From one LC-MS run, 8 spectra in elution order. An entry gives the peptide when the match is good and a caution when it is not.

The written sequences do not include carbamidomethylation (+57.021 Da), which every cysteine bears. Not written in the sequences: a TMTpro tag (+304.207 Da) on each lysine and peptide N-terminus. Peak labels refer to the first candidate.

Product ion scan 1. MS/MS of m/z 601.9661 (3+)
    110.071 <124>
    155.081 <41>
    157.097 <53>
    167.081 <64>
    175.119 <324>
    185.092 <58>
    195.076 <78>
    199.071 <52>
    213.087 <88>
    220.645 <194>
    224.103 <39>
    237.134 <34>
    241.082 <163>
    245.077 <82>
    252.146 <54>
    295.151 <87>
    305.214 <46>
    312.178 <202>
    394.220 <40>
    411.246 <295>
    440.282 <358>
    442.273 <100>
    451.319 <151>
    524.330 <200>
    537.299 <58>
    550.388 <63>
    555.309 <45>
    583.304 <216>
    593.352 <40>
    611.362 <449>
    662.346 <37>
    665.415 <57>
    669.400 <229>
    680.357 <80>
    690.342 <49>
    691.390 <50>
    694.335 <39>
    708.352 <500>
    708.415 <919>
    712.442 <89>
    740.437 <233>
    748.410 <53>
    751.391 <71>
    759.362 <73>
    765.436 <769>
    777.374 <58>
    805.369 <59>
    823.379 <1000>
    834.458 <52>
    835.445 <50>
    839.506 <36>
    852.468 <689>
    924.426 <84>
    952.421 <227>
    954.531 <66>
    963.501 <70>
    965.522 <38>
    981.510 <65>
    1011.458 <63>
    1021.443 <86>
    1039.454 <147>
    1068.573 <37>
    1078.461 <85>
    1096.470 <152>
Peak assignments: 175.119 -> y1 +R | 312.178 -> y2 +H | 411.246 -> y3 +V | 524.330 -> y4 +I | 611.362 -> y5 +S | 708.415 -> y6 +P | 765.436 -> y7 +G | 852.468 -> y8 +S | 981.510 -> y9 +E | 708.352 -> b3 +Q(-17.03)EY | 823.379 -> b4 +D | 952.421 -> b5 +E | 1039.454 -> b6 +S | 1096.470 -> b7 +G | 295.151 -> y2-NH3 | 394.220 -> y3-NH3 | 593.352 -> y5-H2O | 691.390 -> y6-NH3 | 748.410 -> y7-NH3 | 834.458 -> y8-H2O | 835.445 -> y8-NH3 | 963.501 -> y9-H2O | 690.342 -> b3-H2O | 805.369 -> b4-H2O | 1021.443 -> b6-H2O | 1078.461 -> b7-H2O | 680.357 -> a3 | 924.426 -> a5 | 1011.458 -> a6 | 155.081 -> int(GP) | 157.097 -> int(PS-CO) | 167.081 -> int(PS-H2O) | 185.092 -> int(PS) | 237.134 -> int(VH) | 245.077 -> int(DE) | 110.071 -> H immonium | 305.214 -> cleaved tag
Hits:
1) Q(-17.03)EYDESGPSIVHR (favoured, 70%)
2) none of these (outside chance, 30%)

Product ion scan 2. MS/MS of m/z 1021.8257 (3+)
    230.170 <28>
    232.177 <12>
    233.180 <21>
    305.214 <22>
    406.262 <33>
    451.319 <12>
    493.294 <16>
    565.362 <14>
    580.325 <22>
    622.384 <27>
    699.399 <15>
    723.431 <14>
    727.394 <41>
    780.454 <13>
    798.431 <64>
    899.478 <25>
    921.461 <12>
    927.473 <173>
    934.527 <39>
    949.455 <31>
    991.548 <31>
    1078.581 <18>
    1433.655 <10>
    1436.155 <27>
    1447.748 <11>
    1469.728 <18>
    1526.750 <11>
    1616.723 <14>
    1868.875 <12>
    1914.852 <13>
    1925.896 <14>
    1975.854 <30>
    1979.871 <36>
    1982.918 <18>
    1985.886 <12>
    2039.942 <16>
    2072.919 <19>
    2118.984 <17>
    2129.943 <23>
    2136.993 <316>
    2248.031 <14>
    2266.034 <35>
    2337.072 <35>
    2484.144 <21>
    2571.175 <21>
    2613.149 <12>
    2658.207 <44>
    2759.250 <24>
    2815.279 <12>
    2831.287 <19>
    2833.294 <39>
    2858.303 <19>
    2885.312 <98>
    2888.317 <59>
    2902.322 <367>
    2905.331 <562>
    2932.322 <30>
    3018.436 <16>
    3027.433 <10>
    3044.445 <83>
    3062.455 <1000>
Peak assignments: no assignments
Hits: no peptide assigned

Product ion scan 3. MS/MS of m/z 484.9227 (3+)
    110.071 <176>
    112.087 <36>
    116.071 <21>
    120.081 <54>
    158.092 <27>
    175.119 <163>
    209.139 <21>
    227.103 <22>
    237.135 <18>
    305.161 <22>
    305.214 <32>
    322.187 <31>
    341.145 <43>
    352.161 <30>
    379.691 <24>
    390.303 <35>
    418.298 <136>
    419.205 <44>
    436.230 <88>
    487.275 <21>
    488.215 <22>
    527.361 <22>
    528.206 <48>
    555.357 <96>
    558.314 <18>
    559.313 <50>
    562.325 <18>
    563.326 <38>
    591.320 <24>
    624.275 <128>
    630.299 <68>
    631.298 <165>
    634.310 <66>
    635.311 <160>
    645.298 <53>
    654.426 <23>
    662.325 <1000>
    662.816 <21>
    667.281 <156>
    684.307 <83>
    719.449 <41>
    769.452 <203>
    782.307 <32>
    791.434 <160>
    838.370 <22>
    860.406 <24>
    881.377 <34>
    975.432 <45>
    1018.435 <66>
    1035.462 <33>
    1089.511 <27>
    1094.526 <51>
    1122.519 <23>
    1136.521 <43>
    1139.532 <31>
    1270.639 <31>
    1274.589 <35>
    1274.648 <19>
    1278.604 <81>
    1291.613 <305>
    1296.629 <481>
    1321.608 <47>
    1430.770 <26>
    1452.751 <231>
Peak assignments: 175.119 -> y1 +R | 322.187 -> y2 +F | 436.230 -> y3 +N | 662.325 -> y5 +PE | 1035.462 -> y8 +HVD(+21.98) | 418.298 -> b1 +L | 555.357 -> b2 +H | 654.426 -> b3 +V | 791.434 -> b4 +D(+21.98) | 158.092 -> y1-NH3 | 305.161 -> y2-NH3 | 419.205 -> y3-NH3 | 645.298 -> y5-NH3 | 782.307 -> y6-NH3 | 881.377 -> y7-NH3 | 1018.435 -> y8-NH3 | 390.303 -> a1 | 527.361 -> a2 | 1452.751 -> p | 209.139 -> int(HV-CO) | 227.103 -> int(PE) | 237.135 -> int(HV) | 341.145 -> int(PEN) | 488.215 -> int(PENF) | 110.071 -> H immonium | 112.087 -> R-NH3 immonium | 120.081 -> F immonium | 305.214 -> cleaved tag
Hits:
1) LHVDPENFR, carrying a sodium ion in place of a proton (+21.982 Da) at an undetermined site (probable, 90%)

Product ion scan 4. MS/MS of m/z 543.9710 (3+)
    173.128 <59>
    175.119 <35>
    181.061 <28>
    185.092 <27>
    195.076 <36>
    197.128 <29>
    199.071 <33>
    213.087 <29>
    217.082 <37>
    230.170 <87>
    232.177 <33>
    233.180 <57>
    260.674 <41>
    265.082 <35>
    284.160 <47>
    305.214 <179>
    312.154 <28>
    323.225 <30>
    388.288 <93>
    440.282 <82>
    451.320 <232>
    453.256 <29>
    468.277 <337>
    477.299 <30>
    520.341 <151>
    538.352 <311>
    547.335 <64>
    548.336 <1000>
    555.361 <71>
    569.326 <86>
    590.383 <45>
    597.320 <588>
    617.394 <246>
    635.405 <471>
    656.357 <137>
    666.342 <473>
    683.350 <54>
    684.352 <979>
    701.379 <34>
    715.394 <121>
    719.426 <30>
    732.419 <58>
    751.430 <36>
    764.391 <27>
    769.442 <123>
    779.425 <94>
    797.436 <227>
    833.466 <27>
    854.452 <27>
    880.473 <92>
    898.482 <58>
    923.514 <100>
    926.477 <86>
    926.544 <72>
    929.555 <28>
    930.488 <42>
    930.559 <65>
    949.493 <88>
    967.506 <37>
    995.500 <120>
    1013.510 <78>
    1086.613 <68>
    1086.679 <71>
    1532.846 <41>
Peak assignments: 451.320 -> y1 +K | 538.352 -> y2 +S | 635.405 -> y3 +P | 732.419 -> y4 +D(-18.01) | 833.466 -> y5 +T | 468.277 -> b1 +Y | 597.320 -> b2 +E | 684.352 -> b3 +S | 797.436 -> b4 +L | 898.482 -> b5 +T | 995.500 -> b6 +D(-18.01) | 520.341 -> y2-H2O | 260.674 -> y2-H2O²⁺ | 617.394 -> y3-H2O | 715.394 -> y4-NH3 | 666.342 -> b3-H2O | 779.425 -> b4-H2O | 880.473 -> b5-H2O | 440.282 -> a1 | 569.326 -> a2 | 656.357 -> a3 | 769.442 -> a4 | 967.506 -> a6 | 181.061 -> int(TD(-18.01)-H2O) | 185.092 -> int(PS) | 195.076 -> int(D(-18.01)P) | 199.071 -> int(TD(-18.01)) | 217.082 -> int(ES) | 312.154 -> int(LTD(-18.01)) | 305.214 -> cleaved tag
Hits:
1) YESLTD(-18.01)PSK (probable, 85%)
2) none of these (outside chance, 15%)
Calculated mass: 1628.8907 Da | Precursor error: +0.3 ppm | Cleavages seen: 8 of 8

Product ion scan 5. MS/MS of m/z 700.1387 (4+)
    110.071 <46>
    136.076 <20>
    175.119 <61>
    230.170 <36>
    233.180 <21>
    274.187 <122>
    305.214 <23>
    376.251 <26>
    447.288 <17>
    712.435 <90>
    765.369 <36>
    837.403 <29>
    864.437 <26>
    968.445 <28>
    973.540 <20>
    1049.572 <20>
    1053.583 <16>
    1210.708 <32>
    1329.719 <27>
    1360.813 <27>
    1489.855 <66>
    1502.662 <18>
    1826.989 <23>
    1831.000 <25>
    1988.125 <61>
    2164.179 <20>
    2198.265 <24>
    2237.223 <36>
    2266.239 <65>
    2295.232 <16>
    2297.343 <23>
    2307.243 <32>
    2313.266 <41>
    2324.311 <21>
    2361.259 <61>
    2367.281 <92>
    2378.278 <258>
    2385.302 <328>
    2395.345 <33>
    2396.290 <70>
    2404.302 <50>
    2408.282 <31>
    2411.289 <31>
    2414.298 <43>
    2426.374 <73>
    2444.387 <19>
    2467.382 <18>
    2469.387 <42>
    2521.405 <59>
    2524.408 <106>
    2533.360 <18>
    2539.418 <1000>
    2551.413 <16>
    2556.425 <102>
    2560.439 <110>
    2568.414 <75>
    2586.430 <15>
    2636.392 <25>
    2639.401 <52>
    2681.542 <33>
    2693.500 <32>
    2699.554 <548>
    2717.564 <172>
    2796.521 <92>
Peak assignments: 175.119 -> y1 +R | 274.187 -> y2 +V | 712.435 -> y6 | 1360.813 -> y9 +SKE | 1489.855 -> y10 +E | 376.251 -> b1 +A | 447.288 -> b2 +A | 2324.311 -> y15-H3PO4 | 1210.708 -> b6-H3PO4 | 1988.125 -> b10-H3PO4 | 2198.265 -> b12-H3PO4 | 2297.343 -> b13-H3PO4 | 2378.278 -> b13-NH3 | 2426.374 -> b14-H3PO4 | 305.214 -> cleaved tag
Hits:
1) AAFS(+79.97)KDESKEPIVEVR (probable, 95%)
Calculated mass: 2796.5244 Da | Precursor error: +0.4 ppm | Cleavages seen: 7 of 15

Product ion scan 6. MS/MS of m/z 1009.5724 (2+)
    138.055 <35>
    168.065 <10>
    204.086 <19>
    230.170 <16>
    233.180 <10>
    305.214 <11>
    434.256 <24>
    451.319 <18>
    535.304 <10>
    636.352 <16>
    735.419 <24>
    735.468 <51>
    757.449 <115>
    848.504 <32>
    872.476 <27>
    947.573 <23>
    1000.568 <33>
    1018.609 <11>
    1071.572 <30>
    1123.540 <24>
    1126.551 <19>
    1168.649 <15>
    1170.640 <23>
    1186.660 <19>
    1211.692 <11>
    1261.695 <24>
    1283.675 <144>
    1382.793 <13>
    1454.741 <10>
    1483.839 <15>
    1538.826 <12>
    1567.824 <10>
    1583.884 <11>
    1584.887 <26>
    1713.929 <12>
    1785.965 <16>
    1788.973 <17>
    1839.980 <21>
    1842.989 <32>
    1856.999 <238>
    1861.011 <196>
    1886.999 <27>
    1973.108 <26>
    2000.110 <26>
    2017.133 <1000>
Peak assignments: 451.319 -> y1 +K | 735.468 -> y4 +GNI | 872.476 -> y5 +D(+21.98) | 1071.572 -> y7 +AQ | 1170.640 -> y8 +V | 1382.793 -> y10 +VL | 1483.839 -> y11 +T | 1584.887 -> y12 +T | 434.256 -> b1 +E | 535.304 -> b2 +T | 636.352 -> b3 +T | 735.419 -> b4 +V | 848.504 -> b5 +L | 947.573 -> b6 +V | 1018.609 -> b7 +A | 1283.675 -> b9 +QD(+21.98) | 1454.741 -> b11 +GN | 1567.824 -> b12 +I | 1000.568 -> p-H2O²⁺ | 305.214 -> cleaved tag
Hits:
1) ETTVLVAQDGNIK + a sodium ion in place of a proton (+21.982 Da) (site open) (probable, 90%)

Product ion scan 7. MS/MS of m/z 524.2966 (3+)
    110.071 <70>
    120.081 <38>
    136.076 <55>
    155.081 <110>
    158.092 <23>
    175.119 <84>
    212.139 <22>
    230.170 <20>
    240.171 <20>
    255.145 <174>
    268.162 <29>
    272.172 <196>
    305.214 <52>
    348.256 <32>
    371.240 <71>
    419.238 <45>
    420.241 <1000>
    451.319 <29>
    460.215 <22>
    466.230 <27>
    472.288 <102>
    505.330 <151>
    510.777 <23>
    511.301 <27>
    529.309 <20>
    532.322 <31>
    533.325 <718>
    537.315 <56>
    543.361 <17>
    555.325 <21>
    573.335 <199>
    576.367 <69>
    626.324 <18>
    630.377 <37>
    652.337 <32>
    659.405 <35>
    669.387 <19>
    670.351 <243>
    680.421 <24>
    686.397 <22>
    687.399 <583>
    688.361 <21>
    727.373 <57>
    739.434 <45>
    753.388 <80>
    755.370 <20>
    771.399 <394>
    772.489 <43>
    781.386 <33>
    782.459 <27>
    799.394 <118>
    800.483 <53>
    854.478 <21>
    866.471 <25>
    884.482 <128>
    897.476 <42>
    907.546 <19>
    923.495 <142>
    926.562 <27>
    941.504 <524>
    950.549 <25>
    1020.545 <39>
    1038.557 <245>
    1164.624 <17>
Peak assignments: 175.119 -> y1 +R | 272.172 -> y2 +P | 371.240 -> y3 +V | 472.288 -> y4 +T | 573.335 -> y5 +T | 670.351 -> y6 +D(-18.01) | 771.399 -> y7 +T | 884.482 -> y8 +L | 941.504 -> y9 +G | 1038.557 -> y10 +P | 420.241 -> b1 +D | 533.325 -> b2 +I | 630.377 -> b3 +P | 687.399 -> b4 +G | 800.483 -> b5 +L | 158.092 -> y1-NH3 | 255.145 -> y2-NH3 | 555.325 -> y5-H2O | 652.337 -> y6-H2O | 753.388 -> y7-H2O | 866.471 -> y8-H2O | 923.495 -> y9-H2O | 1020.545 -> y10-H2O | 510.777 -> y10-H2O²⁺ | 669.387 -> b4-H2O | 505.330 -> a2 | 659.405 -> a4 | 772.489 -> a5 | 155.081 -> int(PG) | 466.230 -> int(PGLTD(-18.01)) | 305.214 -> cleaved tag
Hits:
1) DIPGLTD(-18.01)TTVPR (uncertain, 60%)
2) DIPGLT(-18.01)DTTVPR (outside chance, 20%)
3) DIPGLTDT(-18.01)TVPR (outside chance, 10%)
The site of the modification is ambiguous.

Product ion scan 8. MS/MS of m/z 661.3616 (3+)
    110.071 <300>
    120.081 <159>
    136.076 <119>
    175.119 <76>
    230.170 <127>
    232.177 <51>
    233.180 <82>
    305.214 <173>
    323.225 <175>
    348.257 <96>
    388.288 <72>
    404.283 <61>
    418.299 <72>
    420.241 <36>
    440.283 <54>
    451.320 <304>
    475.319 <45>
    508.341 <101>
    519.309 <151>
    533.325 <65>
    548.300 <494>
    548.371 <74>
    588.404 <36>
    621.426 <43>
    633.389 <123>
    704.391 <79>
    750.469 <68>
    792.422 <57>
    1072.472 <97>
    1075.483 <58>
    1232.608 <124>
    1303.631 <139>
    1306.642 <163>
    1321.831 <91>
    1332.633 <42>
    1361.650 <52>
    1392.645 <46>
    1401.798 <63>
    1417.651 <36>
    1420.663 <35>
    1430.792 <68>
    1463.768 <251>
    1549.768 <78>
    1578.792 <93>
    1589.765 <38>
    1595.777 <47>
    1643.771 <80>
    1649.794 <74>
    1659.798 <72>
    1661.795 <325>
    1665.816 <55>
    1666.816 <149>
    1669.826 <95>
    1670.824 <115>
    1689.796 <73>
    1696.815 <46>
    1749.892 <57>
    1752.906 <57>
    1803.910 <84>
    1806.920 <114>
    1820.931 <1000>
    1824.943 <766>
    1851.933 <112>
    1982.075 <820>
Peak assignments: 451.320 -> y1 +K | 508.341 -> y2 +G | 621.426 -> y3 +L | 750.469 -> y4 +E | 1463.768 -> y11 | 1578.792 -> y12 +D | 404.283 -> b1 +V | 519.309 -> b2 +D | 1232.608 -> b9 | 1361.650 -> b10 +E | 1982.075 -> p | 136.076 -> Y immonium | 305.214 -> cleaved tag
Hits:
1) VDYGGVTVDELGK plus a sodium ion in place of a proton (+21.982 Da), site not determined (probable, 90%)

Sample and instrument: Sample origin: Rattus norvegicus. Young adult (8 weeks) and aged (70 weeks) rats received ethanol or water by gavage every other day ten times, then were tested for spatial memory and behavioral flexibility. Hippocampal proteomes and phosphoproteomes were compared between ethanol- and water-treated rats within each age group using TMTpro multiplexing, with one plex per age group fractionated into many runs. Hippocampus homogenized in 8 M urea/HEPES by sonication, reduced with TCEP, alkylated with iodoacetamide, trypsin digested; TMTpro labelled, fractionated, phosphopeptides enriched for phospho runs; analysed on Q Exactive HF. Sample conditions: material: hippocampus; time: aged (70 weeks old at start); tmt mix: ethanol gavage and water gavage rats; fraction: 23. Digestion was done with trypsin. Data acquired on Q Exactive HF.